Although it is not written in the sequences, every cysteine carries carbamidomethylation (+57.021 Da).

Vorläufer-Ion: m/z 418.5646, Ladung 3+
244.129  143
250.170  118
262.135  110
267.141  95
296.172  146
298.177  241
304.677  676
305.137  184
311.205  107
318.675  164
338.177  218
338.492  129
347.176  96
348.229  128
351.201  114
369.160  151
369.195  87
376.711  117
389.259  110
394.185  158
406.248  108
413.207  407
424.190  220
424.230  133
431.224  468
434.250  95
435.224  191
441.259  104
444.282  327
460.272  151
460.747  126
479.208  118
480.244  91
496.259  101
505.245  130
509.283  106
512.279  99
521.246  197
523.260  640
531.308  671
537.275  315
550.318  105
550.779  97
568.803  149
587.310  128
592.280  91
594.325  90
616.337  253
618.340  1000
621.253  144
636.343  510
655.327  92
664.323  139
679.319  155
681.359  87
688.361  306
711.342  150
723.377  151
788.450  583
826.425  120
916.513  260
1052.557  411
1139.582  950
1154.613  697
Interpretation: RTVFNLGQYR (confidence 60%)
Fragment matches: 338.177 = y2, 523.260 = y4, 262.135 = y4++, 636.343 = y5, 318.675 = y5++, 618.340 = b5, 788.450 = b7, 916.513 = b8

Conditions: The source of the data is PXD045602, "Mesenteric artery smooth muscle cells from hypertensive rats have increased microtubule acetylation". Species sampled: Rattus norvegicus. Experimental condition: material: mesenteric artery; extract: anti-acetylated tubulin immunoprecipitation, trypsin and Glu-C digest. Protease for the digest: trypsin. Which instrument? timsTOF Pro. Charge deconvolution was applied to those fragments whose charge was readable.